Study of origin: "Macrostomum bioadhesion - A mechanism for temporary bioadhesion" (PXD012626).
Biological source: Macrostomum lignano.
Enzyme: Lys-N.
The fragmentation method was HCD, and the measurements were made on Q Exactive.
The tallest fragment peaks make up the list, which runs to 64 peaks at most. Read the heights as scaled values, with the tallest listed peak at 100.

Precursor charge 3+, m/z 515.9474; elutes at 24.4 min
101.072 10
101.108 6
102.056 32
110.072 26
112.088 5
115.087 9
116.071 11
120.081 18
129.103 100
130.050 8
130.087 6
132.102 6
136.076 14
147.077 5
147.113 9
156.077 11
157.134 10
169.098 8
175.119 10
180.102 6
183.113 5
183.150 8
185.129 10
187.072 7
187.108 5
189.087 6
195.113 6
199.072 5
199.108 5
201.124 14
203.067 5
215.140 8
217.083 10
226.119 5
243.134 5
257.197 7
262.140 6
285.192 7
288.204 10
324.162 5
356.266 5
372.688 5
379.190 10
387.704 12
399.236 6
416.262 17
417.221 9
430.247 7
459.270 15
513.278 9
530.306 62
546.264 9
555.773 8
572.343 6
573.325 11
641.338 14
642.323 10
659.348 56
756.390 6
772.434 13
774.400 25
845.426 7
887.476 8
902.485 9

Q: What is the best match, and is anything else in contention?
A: KKVSESDLENQRL, 99%

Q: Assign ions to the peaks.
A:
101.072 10 immonium Q
101.108 6 a(1)
102.056 32 immonium E
110.072 26 n/a
112.088 5 immonium R-NH3
115.087 9 n/a
116.071 11 n/a
120.081 18 n/a
129.103 100 b(2)++
130.050 8 n/a
130.087 6 n/a
132.102 6 y(1)
136.076 14 n/a
147.077 5 n/a
147.113 9 n/a
156.077 11 n/a
157.134 10 n/a
169.098 8 int. VS-H2O
175.119 10 n/a
180.102 6 n/a
183.113 5 n/a
183.150 8 n/a
185.129 10 n/a
187.072 7 n/a
187.108 5 int. VS
189.087 6 int. SE-CO
195.113 6 n/a
199.072 5 int. SE-H2O
199.108 5 n/a
201.124 14 n/a
203.067 5 int. SD
215.140 8 int. LE-CO
217.083 10 int. SE
226.119 5 n/a
243.134 5 int. LE
257.197 7 b(2)
262.140 6 n/a
285.192 7 n/a
288.204 10 y(2)
324.162 5 n/a
356.266 5 b(3)
372.688 5 n/a
379.190 10 b(7)-NH3++
387.704 12 b(7)++
399.236 6 y(3)-NH3
416.262 17 y(3)
417.221 9 n/a
430.247 7 n/a
459.270 15 n/a
513.278 9 y(4)-NH3
530.306 62 y(4)
546.264 9 n/a
555.773 8 n/a
572.343 6 b(5)
573.325 11 n/a
641.338 14 y(5)-H2O
642.323 10 y(5)-NH3
659.348 56 y(5)
756.390 6 b(7)-H2O
772.434 13 y(6)
774.400 25 b(7)
845.426 7 n/a
887.476 8 n/a
902.485 9 n/a

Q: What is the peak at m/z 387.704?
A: The signal at m/z 387.704 corresponds to b(7)++, namely the first 7 residues (KKVSESD), charge 2+.

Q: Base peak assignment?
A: Ion b(2)++ is the peak at m/z 129.103: the first 2 residues (KK), charge 2+.